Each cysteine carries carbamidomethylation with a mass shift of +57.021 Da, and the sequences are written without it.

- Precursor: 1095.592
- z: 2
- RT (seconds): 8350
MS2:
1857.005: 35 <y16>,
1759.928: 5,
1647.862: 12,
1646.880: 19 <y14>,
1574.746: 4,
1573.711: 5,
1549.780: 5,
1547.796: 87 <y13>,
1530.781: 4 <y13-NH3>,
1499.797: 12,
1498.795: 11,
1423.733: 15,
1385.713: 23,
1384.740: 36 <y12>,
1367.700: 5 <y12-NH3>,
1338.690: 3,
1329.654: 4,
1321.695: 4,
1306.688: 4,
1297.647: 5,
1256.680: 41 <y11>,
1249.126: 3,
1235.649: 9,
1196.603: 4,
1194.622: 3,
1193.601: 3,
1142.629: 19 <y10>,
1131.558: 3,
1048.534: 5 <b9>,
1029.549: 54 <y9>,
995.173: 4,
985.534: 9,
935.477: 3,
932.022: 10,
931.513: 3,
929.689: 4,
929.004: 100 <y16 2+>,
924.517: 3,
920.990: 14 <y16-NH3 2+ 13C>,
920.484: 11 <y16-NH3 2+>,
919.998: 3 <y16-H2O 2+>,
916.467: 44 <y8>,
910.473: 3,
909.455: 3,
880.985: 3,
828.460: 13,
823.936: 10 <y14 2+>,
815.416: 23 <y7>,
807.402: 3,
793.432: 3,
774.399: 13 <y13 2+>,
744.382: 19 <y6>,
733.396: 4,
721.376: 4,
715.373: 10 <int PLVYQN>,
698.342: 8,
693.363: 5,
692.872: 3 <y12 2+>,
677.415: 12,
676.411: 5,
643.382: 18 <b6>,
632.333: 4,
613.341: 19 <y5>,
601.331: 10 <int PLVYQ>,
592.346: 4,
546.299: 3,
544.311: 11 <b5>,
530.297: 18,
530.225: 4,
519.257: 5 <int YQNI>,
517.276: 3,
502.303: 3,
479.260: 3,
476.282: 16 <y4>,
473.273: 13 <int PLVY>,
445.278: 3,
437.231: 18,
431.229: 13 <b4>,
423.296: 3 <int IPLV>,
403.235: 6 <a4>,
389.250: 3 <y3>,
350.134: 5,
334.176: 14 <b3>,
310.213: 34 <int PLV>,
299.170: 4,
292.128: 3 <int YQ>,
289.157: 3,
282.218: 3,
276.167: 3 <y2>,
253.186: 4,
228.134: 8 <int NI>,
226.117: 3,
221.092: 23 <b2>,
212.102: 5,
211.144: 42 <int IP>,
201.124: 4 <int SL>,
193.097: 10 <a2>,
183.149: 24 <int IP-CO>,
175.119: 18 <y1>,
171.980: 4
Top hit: GYIPLVYQNIITAMHSLTR, probability 99%
Molecular formula: C100H160N26O27S
Theoretical neutral mass: 2189.1667 Da
Cleavages seen: 17 of 18
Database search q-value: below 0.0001
Protein match: Guanine nucleotide-binding protein subunit alpha (NEMVEDRAFT_v1g242737, A7S470)
Species: Nematostella vectensis
Order not fixed by the main ion series: G1-Y2

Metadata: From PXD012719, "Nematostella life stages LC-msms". This one is from Nematostella vectensis. The sample was digested using trypsin. MS2 spectra: HCD, acquired on Q Exactive.